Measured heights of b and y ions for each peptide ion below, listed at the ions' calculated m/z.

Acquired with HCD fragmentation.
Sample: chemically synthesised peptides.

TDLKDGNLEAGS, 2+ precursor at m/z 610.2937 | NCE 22
<peaks>
106.050;11 <y1>
163.071;39 <y2>
217.082;31 <b2>
234.108;48 <y3>
330.166;15 <b3>
363.151;23 <y4>
372.680;1 <b7++>
429.222;10 <b8++>
458.261;6 <b4>
476.235;10 <y5>
493.743;100 <b9++>
502.256;16 <y10++>
529.262;97 <b10++>
557.772;62 <b11++>
559.770;1 <y11++>
573.288;6 <b5>
590.278;2 <y6>
630.309;4 <b6>
647.299;2 <y7>
744.352;17 <b7>
762.326;9 <y8>
857.436;36 <b8>
890.421;19 <y9>
986.479;96 <b9>
1003.505;24 <y10>
1057.516;40 <b10>
1114.537;4 <b11>
1118.532;2 <y11>
</peaks>

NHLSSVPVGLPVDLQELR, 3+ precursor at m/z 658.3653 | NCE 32
<peaks>
175.119;4 <y1>
252.109;8 <b2>
288.203;7 <y2>
365.193;9 <b3>
368.193;10 <b7++>
417.246;3 <y3>
417.727;1 <b8++>
446.238;6 <b9++>
452.225;5 <b4>
485.272;39 <y8++>
502.780;1 <b10++>
539.257;4 <b5>
541.814;1 <y9++>
545.304;7 <y4>
638.326;34 <b6>
658.388;26 <y5>
773.415;36 <y6>
834.447;3 <b8>
872.484;17 <y7>
891.468;29 <b9>
969.536;100 <y8>
1004.552;12 <b10>
1082.620;1 <y9>
1139.642;10 <y10>
</peaks>

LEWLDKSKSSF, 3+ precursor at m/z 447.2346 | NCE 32
<peaks>
166.086;100 <y1>
243.134;26 <b2>
253.118;38 <y2>
340.150;7 <y3>
342.190;13 <y6++>
399.703;11 <y7++>
429.213;9 <b3>
456.245;31 <y8++>
468.245;31 <y4>
549.285;58 <y9++>
555.277;51 <y5>
613.806;21 <y10++>
683.372;47 <y6>
798.399;90 <y7>
911.483;66 <y8>
</peaks>

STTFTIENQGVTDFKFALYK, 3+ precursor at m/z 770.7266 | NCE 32
<peaks>
147.113;41 <y1>
189.087;39 <b2>
290.135;7 <b3>
310.176;71 <y2>
423.260;28 <y3>
437.203;5 <b4>
458.768;12 <y7++>
494.297;26 <y4>
538.251;5 <b5>
566.805;23 <y9++>
616.340;5 <y10++>
641.366;40 <y5>
644.850;19 <y11++>
708.880;14 <y12++>
765.901;50 <y13++>
769.461;21 <y6>
830.422;90 <y14++>
886.965;61 <y15++>
916.529;38 <y7>
937.488;100 <y16++>
1011.023;30 <y17++>
1031.556;30 <y8>
1061.546;21 <y18++>
1132.604;94 <y9>
1231.672;13 <y10>
1288.694;58 <y11>
1416.752;5 <y12>
1530.795;6 <y13>
</peaks>

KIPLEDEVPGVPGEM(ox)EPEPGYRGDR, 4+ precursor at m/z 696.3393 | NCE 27
<peaks>
175.119;4 <y1>
242.186;1 <b2>
410.707;8 <y7++>
523.754;5 <y9++>
535.904;100 <y14+++>
588.276;3 <y10++>
589.327;3 <b11++>
620.284;18 <y17+++>
661.793;5 <y11++>
754.825;8 <y13++>
803.352;82 <y14++>
820.406;3 <y7>
825.435;10 <b7>
852.886;1 <y15++>
881.397;3 <y16++>
924.504;18 <b8>
929.923;25 <y17++>
979.457;3 <y18++>
1078.578;15 <b10>
1177.646;19 <b11>
</peaks>

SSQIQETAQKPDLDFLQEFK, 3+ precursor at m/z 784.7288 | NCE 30
<peaks>
147.113;26 <y1>
175.071;5 <b2>
294.181;33 <y2>
303.130;7 <b3>
416.214;8 <b4>
423.224;11 <y3>
544.273;5 <b5>
551.280;18 <b10++>
551.282;18 <y4>
626.316;22 <y10++>
664.366;14 <y5>
673.315;8 <b6>
690.364;34 <y11++>
789.912;16 <y13++>
811.435;23 <y6>
840.436;49 <y14++>
904.957;45 <y15++>
926.462;12 <y7>
968.986;40 <y16++>
973.458;6 <b9>
1039.546;14 <y8>
1154.573;12 <y9>
1251.626;100 <y10>
1379.721;15 <y11>
</peaks>

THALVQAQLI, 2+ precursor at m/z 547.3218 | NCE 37
<peaks>
132.102;35 <y1>
239.114;48 <b2>
245.186;59 <y2>
310.151;86 <b3>
325.685;17 <b6++>
361.203;15 <b7++>
423.235;80 <b4>
481.775;8 <b9++>
522.303;100 <b5>
650.362;70 <b6>
721.399;41 <b7>
849.458;28 <b8>
</peaks>

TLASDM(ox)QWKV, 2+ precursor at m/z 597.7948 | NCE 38
<peaks>
118.086;9 <y1>
215.139;100 <b2>
246.181;33 <y2>
286.176;22 <b3>
432.261;25 <y3>
707.354;17 <y5>
909.413;28 <y7>
980.451;33 <y8>
</peaks>

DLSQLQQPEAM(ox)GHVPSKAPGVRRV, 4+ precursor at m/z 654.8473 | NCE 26
<peaks>
118.086;9 <y1>
229.118;31 <b2>
316.150;5 <b3>
444.209;14 <b4>
526.628;6 <y15+++>
533.828;17 <y10++>
557.293;18 <b5>
601.993;100 <y17+++>
644.679;19 <y18+++>
687.365;37 <y19+++>
725.060;56 <y20+++>
767.746;6 <y21+++>
796.757;22 <y22+++>
902.486;54 <y17++>
966.515;19 <y18++>
1030.545;5 <y19++>
</peaks>

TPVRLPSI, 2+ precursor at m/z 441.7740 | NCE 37
<peaks>
132.102;27 <y1>
199.108;11 <b2>
219.134;9 <y2>
227.642;6 <b4++>
284.184;4 <b5++>
298.176;6 <b3>
316.187;28 <y3>
332.711;1 <b6++>
376.227;1 <b7++>
391.250;20 <y7++>
429.271;6 <y4>
454.277;38 <b4>
567.361;23 <b5>
585.372;42 <y5>
684.440;100 <y6>
751.446;8 <b7>
781.493;61 <y7>
</peaks>